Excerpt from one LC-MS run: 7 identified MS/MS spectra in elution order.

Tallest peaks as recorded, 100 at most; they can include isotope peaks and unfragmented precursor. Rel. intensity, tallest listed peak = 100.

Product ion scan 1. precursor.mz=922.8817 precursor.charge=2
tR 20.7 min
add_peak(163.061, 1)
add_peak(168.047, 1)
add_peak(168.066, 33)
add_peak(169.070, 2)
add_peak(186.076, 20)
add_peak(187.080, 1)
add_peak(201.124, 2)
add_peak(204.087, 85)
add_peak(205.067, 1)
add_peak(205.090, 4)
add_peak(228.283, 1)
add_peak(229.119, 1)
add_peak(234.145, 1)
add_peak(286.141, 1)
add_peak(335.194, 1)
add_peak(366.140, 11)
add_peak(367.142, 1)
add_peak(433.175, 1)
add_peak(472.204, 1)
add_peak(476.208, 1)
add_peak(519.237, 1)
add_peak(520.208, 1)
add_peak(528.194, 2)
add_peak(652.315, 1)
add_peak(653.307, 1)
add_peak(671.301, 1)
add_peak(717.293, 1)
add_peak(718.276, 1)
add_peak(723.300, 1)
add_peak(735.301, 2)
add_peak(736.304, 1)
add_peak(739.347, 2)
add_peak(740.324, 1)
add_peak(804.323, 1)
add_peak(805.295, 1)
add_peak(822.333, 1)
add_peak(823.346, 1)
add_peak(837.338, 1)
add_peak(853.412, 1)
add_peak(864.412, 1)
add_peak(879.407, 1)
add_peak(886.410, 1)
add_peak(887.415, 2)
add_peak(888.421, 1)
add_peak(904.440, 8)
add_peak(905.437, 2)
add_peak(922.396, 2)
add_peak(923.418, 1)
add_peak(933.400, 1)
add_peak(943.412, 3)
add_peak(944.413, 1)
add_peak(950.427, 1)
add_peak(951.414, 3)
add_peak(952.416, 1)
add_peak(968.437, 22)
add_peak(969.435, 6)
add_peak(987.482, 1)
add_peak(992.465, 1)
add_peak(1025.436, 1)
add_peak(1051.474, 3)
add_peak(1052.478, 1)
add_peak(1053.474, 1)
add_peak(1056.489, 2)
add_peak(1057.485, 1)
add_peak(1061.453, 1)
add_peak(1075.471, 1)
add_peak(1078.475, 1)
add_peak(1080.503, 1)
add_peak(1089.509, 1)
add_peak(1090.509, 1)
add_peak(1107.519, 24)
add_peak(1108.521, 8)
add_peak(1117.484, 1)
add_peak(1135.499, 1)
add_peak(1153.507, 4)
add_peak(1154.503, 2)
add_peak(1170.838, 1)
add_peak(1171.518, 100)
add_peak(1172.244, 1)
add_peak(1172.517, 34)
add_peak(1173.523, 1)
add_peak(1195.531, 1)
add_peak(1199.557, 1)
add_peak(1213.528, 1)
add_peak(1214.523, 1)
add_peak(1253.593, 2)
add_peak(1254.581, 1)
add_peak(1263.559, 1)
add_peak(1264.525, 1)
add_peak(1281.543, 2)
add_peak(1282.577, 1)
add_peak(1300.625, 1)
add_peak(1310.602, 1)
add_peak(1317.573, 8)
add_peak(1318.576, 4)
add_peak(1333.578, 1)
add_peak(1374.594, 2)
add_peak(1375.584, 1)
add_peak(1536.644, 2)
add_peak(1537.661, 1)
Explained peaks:
ion	m/z
oxonium HexNAc-2H2O	168.07
oxonium HexNAc-2H2O isotope	169.07
oxonium HexNAc-H2O	186.08
oxonium HexNAc-H2O isotope	187.08
a2	201.12
oxonium HexNAc	204.09
oxonium HexNAc isotope	205.09
b2	229.12
oxonium HexHexNAc	366.14
oxonium HexHexNAc isotope	367.14
oxonium Hex2HexNAc	528.19
b7-CH4SO	671.30
b7	735.30
b7 isotope	736.30
y7	740.32
Y0	968.44
Y0 isotope	969.44
Y1	1171.52
Y1 isotope	1172.52
Y1 2nd isotope	1173.52
Y1+Fuc	1317.57
Y1+Fuc isotope	1318.58
Y2	1374.59
Y3	1536.64
Y3 isotope	1537.66
Proposed peptide: DLGM[+15.9949]SN[+876.3223]TSK
Confidence: 90%
Mods: oxidation on M4 and an N-glycan of composition HexNAc2Hex2Fuc1 on N6; Formula: C71H121N13O41S; Explained intensity: 76%

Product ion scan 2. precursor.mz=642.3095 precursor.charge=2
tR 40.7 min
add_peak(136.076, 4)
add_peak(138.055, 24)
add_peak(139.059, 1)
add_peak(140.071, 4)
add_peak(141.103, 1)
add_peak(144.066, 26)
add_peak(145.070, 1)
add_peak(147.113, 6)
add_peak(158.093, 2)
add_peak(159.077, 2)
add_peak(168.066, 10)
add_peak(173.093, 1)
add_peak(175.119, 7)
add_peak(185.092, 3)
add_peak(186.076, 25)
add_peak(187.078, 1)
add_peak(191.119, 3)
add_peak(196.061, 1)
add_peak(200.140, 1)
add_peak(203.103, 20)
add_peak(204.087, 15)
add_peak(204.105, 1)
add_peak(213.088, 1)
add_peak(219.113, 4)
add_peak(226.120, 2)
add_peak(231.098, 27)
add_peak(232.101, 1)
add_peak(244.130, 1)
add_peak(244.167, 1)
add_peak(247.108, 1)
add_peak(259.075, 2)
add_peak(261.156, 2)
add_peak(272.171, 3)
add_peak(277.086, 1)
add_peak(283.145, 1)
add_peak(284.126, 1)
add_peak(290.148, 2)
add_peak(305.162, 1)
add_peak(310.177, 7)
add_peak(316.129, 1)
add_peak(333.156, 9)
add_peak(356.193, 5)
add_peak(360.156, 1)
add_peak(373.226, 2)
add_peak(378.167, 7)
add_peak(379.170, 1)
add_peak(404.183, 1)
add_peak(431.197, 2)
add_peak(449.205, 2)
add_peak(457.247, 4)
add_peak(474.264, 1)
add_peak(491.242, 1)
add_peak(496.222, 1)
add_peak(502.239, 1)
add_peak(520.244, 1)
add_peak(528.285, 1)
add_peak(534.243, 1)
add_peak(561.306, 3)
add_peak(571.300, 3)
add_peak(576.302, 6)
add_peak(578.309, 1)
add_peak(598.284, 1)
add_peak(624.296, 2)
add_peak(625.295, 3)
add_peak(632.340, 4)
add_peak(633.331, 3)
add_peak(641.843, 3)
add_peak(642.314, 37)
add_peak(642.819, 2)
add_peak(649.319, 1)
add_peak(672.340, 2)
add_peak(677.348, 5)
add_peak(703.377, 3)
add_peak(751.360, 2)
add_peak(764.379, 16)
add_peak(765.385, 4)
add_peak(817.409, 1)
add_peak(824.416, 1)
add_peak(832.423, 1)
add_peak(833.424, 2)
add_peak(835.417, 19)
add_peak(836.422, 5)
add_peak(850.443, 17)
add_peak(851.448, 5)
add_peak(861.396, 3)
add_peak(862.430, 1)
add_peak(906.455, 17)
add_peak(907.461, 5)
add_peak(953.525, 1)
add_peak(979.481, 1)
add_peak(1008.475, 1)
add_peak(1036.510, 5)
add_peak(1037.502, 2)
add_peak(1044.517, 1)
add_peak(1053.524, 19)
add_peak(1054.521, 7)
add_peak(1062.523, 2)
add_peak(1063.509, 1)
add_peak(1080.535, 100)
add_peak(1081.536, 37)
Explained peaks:
ion	m/z
oxonium HexNAc fragment	138.06
oxonium HexNAc fragment isotope	139.06
oxonium HexNAc fragment	144.07
oxonium HexNAc fragment isotope	145.07
y1-NH3	158.09
internal AS	159.08
oxonium HexNAc-2H2O	168.07
y1	175.12
oxonium HexNAc-H2O	186.08
oxonium HexNAc-H2O isotope	187.08
internal FA-CO	191.12
a2	203.10
oxonium HexNAc	204.09
a2 isotope	204.11
b2-H2O	213.09
internal FA	219.11
b2	231.10
b2 isotope	232.10
internal FAA	290.15
y3-NH3	356.19
b3-H2O	360.16
y3	373.23
b3	378.17
b3 isotope	379.17
b4-H2O	431.20
b4	449.21
y4-NH3	457.25
y4	474.26
b5-H2O	502.24
y5	561.31
y6	632.34
prec 2+	642.31
prec 2+ isotope	642.82
y7	703.38
y8-H2O	832.42
y8-NH3	833.42
y8	850.44
y8 isotope	851.45
y9	979.48
Y0	1080.54
Y0 isotope	1081.54
Proposed peptide: TEFAASTPTR + O-linked sugar of composition HexNAc1 (+203.079 Da) (site open)
Confidence: 90%

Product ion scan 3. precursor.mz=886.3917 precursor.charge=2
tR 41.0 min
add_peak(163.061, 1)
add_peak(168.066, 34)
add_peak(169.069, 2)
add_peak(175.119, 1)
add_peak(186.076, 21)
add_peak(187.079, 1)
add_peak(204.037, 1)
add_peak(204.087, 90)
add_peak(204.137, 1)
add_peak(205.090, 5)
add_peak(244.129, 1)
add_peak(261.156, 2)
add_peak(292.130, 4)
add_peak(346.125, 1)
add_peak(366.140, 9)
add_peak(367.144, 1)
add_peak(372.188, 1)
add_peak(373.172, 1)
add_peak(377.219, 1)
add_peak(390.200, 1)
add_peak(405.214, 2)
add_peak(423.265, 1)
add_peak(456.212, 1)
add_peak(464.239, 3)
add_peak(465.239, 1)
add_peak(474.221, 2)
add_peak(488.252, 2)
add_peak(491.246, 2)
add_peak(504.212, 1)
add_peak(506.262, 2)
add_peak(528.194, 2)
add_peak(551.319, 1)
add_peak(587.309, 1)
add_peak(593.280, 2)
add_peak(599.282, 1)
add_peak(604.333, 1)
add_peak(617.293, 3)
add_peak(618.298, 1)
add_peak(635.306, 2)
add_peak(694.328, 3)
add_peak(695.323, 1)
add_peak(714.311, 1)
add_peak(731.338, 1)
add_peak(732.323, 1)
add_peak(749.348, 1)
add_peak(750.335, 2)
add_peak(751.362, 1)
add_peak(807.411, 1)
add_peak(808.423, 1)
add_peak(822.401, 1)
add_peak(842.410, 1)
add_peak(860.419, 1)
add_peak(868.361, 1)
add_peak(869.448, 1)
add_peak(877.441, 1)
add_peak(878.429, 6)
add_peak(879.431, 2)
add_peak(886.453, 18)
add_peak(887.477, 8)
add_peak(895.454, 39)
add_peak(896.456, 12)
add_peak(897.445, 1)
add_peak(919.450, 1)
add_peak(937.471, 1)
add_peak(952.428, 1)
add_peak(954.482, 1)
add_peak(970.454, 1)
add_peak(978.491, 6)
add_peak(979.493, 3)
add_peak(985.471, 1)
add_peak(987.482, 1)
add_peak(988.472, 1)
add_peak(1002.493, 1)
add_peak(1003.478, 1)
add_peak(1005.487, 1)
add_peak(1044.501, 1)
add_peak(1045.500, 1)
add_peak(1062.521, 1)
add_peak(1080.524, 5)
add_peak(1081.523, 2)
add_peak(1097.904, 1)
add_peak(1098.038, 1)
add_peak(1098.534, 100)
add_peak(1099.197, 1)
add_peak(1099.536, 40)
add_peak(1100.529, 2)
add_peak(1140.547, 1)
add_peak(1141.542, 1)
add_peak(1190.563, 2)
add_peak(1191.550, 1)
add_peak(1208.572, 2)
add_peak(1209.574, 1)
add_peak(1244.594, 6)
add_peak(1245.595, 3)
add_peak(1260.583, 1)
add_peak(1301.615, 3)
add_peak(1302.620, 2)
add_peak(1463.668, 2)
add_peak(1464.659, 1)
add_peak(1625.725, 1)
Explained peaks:
ion	m/z
oxonium HexNAc-2H2O	168.07
oxonium HexNAc-2H2O isotope	169.07
oxonium HexNAc-H2O	186.08
oxonium HexNAc-H2O isotope	187.08
oxonium HexNAc	204.09
oxonium HexNAc isotope	205.09
y2-NH3	244.13
y2	261.16
b3	292.13
oxonium HexHexNAc	366.14
oxonium HexHexNAc isotope	367.14
y3-H2O	372.19
a4	377.22
b4	405.21
y4-NH3	474.22
b5-H2O	488.25
y4	491.25
b5	506.26
oxonium Hex2HexNAc	528.19
b6-H2O	617.29
b6-H2O isotope	618.30
b6	635.31
b7-NH3	732.32
b7	749.35
Y0	895.45
Y0 isotope	896.46
Y1	1098.53
Y1 isotope	1099.54
Y1+Fuc	1244.59
Y1+Fuc isotope	1245.60
Y2	1301.62
Y2 isotope	1302.62
Y3	1463.67
Y3 isotope	1464.66
Proposed peptide: SGFLTEN[+876.3223]K
Confidence: 90%
Mods: an N-glycan of composition HexNAc2Hex2Fuc1 on N7; Formula: C73H118N12O38; Explained intensity: 80%; Taxon: Bombyx mori

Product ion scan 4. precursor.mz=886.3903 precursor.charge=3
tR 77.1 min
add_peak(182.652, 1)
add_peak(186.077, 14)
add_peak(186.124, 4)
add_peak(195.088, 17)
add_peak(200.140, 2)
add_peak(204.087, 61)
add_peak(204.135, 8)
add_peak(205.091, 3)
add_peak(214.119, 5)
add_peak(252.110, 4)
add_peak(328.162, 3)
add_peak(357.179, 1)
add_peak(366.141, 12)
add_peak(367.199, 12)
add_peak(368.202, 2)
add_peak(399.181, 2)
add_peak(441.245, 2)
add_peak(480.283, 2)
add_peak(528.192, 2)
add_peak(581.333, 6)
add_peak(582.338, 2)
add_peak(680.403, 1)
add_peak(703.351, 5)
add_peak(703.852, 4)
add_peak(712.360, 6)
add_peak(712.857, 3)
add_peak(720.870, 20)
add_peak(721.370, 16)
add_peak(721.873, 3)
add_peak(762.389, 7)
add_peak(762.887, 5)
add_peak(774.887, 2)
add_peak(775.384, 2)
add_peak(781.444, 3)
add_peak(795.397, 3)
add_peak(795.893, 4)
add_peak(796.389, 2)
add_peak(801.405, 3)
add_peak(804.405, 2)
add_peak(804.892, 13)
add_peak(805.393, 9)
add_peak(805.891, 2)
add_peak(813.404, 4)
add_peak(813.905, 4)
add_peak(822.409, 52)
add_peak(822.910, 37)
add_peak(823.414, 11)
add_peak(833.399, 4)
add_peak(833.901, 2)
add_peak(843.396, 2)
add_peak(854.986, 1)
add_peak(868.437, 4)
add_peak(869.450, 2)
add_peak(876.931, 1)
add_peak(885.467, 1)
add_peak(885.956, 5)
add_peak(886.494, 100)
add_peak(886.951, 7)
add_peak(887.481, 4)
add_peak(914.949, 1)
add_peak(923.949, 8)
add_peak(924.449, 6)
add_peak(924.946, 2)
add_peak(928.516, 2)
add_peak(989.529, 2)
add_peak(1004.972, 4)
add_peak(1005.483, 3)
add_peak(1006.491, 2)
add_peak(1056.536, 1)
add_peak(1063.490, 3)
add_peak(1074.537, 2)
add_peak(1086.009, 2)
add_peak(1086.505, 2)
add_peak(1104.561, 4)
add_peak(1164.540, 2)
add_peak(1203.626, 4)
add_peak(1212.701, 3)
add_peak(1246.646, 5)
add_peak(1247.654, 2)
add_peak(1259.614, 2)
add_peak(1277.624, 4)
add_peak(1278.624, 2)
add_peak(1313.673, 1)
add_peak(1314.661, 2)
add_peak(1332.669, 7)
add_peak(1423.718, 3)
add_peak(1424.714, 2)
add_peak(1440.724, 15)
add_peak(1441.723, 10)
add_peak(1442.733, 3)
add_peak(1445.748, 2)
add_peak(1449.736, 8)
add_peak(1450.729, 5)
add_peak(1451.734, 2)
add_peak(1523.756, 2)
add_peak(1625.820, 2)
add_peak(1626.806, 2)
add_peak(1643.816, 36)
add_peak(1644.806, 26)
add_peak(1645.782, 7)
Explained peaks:
ion	m/z
oxonium HexNAc-H2O	186.08
y2-H2O	186.12
b2	195.09
oxonium HexNAc	204.09
y2	204.14
oxonium HexNAc isotope	205.09
b3	252.11
oxonium HexHexNAc	366.14
y3	367.20
y3 isotope	368.20
b4	399.18
y4	480.28
oxonium Hex2HexNAc	528.19
y5	581.33
y5 isotope	582.34
y6	680.40
Y0 2+	720.87
Y0 2+ isotope	721.37
Y0 2+ 2nd isotope	721.87
y7	781.44
Y1 2+	822.41
Y1 2+ isotope	822.91
Y1 2+ 2nd isotope	823.41
Y2 2+	923.95
Y2 2+ isotope	924.45
Y2 2+ 2nd isotope	924.95
y8	928.52
Y3 2+	1004.97
Y3 2+ isotope	1005.48
b10-H2O	1056.54
b10	1074.54
Y4 2+	1086.01
Y4 2+ isotope	1086.51
y11	1246.65
y11 isotope	1247.65
Y0	1440.72
Y0 isotope	1441.72
Y0 2nd isotope	1442.73
Y1	1643.82
Y1 isotope	1644.81
Proposed peptide: GHGFN[+1216.4229]FTVTIYGK
Confidence: 90%
Mods: an N-glycan of composition HexNAc2Hex5 on N5; Formula: C114H173N19O53; Explained intensity: 58%

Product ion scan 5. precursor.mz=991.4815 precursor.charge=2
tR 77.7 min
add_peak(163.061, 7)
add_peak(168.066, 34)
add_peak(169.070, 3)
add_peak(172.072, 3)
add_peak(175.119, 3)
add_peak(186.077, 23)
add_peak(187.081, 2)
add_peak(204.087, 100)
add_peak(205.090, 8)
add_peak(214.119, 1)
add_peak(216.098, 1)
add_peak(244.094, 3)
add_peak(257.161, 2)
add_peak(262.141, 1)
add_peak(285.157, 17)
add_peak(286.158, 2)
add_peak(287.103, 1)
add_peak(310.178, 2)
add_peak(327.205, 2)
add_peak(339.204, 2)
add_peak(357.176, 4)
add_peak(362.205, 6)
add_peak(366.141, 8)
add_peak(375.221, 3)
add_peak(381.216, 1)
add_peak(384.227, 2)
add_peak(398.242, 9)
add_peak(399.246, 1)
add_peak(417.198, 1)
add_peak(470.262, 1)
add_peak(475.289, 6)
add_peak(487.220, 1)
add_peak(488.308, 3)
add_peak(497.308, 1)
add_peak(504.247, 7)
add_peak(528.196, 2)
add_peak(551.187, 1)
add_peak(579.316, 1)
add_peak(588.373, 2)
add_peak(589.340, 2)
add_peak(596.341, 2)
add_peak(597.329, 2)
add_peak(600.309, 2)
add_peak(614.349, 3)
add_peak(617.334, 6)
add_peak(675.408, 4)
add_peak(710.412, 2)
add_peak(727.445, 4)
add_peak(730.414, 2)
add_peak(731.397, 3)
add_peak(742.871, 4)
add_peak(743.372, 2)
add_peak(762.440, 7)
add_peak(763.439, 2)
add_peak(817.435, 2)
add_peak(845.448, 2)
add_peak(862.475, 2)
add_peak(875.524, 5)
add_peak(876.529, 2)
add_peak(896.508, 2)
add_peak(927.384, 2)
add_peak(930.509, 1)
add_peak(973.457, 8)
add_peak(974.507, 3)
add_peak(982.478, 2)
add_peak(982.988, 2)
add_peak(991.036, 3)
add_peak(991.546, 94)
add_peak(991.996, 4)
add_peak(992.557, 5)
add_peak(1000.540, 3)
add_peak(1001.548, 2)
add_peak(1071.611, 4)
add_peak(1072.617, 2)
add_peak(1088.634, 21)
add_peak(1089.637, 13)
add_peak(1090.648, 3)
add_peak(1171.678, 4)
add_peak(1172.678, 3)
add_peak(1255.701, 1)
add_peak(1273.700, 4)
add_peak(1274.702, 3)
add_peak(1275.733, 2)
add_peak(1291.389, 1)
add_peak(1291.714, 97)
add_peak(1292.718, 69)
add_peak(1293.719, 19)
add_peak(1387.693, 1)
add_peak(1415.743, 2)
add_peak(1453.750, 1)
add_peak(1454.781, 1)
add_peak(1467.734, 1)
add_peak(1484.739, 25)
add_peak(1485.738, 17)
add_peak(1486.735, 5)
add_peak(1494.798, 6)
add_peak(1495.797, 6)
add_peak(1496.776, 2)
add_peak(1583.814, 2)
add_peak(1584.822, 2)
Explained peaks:
ion	m/z
oxonium HexNAc-2H2O	168.07
oxonium HexNAc-2H2O isotope	169.07
oxonium HexNAc-H2O	186.08
oxonium HexNAc-H2O isotope	187.08
oxonium HexNAc	204.09
oxonium HexNAc isotope	205.09
b2	214.12
internal SQ	216.10
y2-H2O	257.16
b3-NH3	310.18
b3	327.21
y3	362.21
oxonium HexHexNAc	366.14
y4	475.29
oxonium Hex2HexNAc	528.20
y5	588.37
b6-H2O	596.34
b6-NH3	597.33
b6	614.35
y6	675.41
b7-NH3	710.41
b7	727.45
y7	762.44
y7 isotope	763.44
y8	875.52
y8 isotope	876.53
Y0	1088.63
Y0 isotope	1089.64
Y0 2nd isotope	1090.65
Y1	1291.71
Y1 isotope	1292.72
Y1 2nd isotope	1293.72
Y2	1494.80
Y2 isotope	1495.80
Proposed peptide: VN[+892.3172]ISSLISQK selected as M+1
Confidence: 90%
Mods: an N-glycan of composition HexNAc2Hex3 on N2; Formula: C81H141N15O41; Explained intensity: 60%; Taxon: Bombyx mori

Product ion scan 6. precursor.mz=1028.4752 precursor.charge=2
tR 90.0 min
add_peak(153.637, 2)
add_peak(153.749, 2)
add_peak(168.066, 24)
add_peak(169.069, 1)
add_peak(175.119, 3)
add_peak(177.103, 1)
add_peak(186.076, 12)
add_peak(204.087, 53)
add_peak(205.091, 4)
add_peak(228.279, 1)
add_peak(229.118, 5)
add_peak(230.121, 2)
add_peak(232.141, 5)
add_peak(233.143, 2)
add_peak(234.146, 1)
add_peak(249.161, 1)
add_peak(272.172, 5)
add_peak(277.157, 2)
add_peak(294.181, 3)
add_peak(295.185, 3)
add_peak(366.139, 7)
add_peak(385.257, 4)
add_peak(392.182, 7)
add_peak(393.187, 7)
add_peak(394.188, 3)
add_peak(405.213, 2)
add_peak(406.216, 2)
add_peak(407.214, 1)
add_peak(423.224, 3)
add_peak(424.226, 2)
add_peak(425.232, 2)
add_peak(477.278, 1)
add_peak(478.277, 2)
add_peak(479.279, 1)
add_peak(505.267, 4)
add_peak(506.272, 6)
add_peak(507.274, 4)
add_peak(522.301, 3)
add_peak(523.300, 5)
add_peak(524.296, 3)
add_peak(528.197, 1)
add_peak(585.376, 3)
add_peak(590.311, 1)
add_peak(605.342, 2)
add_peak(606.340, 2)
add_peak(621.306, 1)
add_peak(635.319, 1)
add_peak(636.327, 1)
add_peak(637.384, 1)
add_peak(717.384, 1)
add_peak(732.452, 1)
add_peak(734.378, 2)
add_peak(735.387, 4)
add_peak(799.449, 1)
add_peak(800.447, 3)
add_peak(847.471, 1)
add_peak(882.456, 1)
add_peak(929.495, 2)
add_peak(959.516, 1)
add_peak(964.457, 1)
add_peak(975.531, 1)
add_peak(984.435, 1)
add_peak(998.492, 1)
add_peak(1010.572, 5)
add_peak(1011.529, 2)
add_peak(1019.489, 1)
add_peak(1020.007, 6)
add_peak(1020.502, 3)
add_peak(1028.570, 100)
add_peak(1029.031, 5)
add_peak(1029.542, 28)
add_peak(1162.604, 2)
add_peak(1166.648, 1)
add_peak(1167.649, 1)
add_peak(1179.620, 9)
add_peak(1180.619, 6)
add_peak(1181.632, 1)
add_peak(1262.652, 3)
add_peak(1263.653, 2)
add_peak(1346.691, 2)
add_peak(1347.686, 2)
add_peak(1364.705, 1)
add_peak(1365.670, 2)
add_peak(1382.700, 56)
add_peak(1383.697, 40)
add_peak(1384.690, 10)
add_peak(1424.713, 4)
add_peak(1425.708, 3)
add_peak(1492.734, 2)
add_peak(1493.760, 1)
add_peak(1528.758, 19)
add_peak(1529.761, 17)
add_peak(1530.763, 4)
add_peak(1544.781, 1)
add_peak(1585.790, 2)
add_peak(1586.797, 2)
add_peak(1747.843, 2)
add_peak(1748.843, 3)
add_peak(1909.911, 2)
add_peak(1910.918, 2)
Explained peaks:
ion	m/z
oxonium HexNAc-2H2O	168.07
oxonium HexNAc-2H2O isotope	169.07
y1	175.12
a2	177.10
oxonium HexNAc-H2O	186.08
oxonium HexNAc	204.09
oxonium HexNAc isotope	205.09
y2	272.17
oxonium HexHexNAc	366.14
y3	385.26
oxonium Hex2HexNAc	528.20
y5	585.38
Y0 2+	590.31
y6	732.45
y8	975.53
Y0	1179.62
Y0 isotope	1180.62
Y0 2nd isotope	1181.63
Y1	1382.70
Y1 isotope	1383.70
Y1 2nd isotope	1384.69
Y1+Fuc	1528.76
Y1+Fuc isotope	1529.76
Y1+Fuc 2nd isotope	1530.76
Y2	1585.79
Y2 isotope	1586.80
Y3	1747.84
Y3 isotope	1748.84
Y4	1909.91
Y4 isotope	1910.92
Proposed peptide: GFEN[+876.3223]FSILPR
Confidence: 90%
Mods: an N-glycan of composition HexNAc2Hex2Fuc1 on N4; Formula: C89H138N16O39; Explained intensity: 50%; Taxon: Bombyx mori

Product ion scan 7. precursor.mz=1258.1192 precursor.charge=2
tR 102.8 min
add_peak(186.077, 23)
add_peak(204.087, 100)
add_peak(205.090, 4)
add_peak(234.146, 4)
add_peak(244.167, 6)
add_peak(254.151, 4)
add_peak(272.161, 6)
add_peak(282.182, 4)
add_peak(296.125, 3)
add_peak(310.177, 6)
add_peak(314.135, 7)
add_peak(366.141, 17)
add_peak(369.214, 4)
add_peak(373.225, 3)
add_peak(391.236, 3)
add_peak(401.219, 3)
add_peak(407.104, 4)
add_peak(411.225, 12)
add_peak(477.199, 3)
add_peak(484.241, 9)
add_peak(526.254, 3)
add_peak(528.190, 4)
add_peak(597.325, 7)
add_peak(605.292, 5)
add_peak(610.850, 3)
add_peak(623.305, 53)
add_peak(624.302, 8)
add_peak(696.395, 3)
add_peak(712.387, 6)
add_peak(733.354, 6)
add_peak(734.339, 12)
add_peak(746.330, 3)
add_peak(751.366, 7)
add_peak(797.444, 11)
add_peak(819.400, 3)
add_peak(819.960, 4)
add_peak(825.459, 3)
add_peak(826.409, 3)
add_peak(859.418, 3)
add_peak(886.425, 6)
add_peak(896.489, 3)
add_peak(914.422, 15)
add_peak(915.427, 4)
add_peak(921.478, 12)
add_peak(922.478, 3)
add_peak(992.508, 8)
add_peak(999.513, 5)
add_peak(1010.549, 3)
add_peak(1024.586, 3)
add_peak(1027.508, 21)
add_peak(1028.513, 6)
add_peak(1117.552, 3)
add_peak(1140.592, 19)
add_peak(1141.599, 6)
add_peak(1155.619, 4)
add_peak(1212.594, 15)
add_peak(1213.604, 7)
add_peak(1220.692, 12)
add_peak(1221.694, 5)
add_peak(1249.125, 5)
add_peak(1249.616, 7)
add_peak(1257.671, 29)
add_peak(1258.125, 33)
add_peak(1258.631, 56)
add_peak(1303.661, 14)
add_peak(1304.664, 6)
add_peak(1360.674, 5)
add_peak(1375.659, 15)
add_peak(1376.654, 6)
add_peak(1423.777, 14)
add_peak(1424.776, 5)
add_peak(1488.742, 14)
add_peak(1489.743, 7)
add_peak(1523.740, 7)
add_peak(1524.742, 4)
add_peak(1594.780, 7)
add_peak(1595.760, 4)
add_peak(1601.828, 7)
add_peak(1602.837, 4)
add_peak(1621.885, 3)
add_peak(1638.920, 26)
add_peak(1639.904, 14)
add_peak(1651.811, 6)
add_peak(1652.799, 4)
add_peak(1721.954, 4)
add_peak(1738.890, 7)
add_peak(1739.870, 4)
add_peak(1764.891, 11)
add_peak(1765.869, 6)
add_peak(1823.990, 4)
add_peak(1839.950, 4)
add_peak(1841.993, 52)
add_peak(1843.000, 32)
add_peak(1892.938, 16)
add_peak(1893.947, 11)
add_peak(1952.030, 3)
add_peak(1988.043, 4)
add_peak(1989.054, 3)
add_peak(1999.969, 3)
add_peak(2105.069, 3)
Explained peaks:
ion	m/z
oxonium HexNAc-H2O	186.08
oxonium HexNAc	204.09
oxonium HexNAc isotope	205.09
y2	234.15
a3	244.17
b3-H2O	254.15
b3	272.16
oxonium HexHexNAc	366.14
b4-H2O	401.22
y4	484.24
oxonium Hex2HexNAc	528.19
y5	597.33
y11 2+	610.85
y6	696.40
y7	797.44
Y0 2+	819.96
b8-NH3	825.46
y9	1010.55
b10-H2O	1024.59
y11	1220.69
y11 isotope	1221.69
prec 2+	1258.13
prec 2+ isotope	1258.63
Y0	1638.92
Y1	1841.99
Y1 isotope	1843.00
Y1+Fuc	1988.04
Y1+Fuc isotope	1989.05
Proposed peptide: LGTFPLN[+876.3223]VTVISYSK
Confidence: 90%
Mods: an N-glycan of composition HexNAc2Hex2Fuc1 on N7; Formula: C111H179N19O46; Explained intensity: 44%; Taxon: Bombyx mori

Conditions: This one is from Bombyx mori. Recorded for this sample: material: whole animal; time: pupa, day 3 post-pupation; stage: pupa. Digest: trypsin. The fragmentation method was HCD, and the measurements were made on Orbitrap Exploris 480.